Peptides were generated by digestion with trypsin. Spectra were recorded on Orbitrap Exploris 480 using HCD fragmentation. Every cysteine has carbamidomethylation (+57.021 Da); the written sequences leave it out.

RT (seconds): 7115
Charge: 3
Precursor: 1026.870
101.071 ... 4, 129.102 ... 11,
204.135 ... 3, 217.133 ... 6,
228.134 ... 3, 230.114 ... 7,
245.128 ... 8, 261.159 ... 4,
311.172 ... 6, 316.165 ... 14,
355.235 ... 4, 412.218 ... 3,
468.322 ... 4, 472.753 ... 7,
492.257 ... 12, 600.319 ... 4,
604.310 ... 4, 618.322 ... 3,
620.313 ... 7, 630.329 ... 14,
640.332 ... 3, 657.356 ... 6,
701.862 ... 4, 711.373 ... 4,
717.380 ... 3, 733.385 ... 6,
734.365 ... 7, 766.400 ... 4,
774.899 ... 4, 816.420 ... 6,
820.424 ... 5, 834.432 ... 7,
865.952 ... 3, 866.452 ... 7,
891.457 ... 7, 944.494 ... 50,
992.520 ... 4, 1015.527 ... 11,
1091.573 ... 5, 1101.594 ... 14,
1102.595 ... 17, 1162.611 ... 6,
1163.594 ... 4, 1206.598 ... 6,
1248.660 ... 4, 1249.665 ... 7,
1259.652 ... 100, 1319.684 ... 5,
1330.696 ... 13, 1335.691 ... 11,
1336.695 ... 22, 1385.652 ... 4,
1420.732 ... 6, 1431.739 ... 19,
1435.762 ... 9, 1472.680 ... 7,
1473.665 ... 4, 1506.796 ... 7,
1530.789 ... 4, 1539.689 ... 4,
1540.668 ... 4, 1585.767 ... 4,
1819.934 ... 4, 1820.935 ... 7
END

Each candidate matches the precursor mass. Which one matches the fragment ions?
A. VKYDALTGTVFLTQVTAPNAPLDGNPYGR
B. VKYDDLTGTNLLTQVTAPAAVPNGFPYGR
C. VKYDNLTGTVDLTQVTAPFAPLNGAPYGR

Selected: C, VKYDNLTGTVDLTQVTAPFAPLNGAPYGR. Ion matches (b and y): 1 for A, 2 for B and 22 for C.

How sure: 99%
Peak assignments: 1259.652 = y(12)+, 944.494 = y(9)+, 1431.739 = y(14)+, 630.329 = y(12)++, 316.165 = int APF, 1330.696 = y(13)+, 492.257 = y(4)+, 1335.691 = y(26)-H2O++, 1015.527 = y(10)+, 245.128 = int PF, 1820.935 = b(17)+ M+1, 620.313 = b(5)+, 834.432 = b(7)+, 1249.665 = b(24)-H2O++, 866.452 = b(16)-NH3++, 891.457 = b(8)+, 734.365 = y(7)+, 472.753 = y(9)++, 230.114 = int TQ, 733.385 = b(6)+, 1162.611 = y(11)+, 1206.598 = b(11)+, 1420.732 = b(13)+, 217.133 = int PF-CO, 816.420 = b(7)-H2O+, 1319.684 = b(12)+, 1091.573 = b(10)+, 774.899 = b(14)++, 766.400 = b(14)-NH3++, 1530.789 = y(15)+, 101.071 = immonium Q, 1819.934 = b(17)+, 701.862 = b(13)-H2O++, 992.520 = b(9)+, 865.952 = b(16)-H2O++, 228.134 = int NL
Likely co-fragmented peptide: IFGTQAVSFPIAYGPELNK (2+, m/z 1026.55): 261.159 = b(2)+, 618.322 = b(6)+, 657.356 = y(6)+, 820.424 = y(7)+, 1101.594 = y(10)+, 1248.660 = y(11)+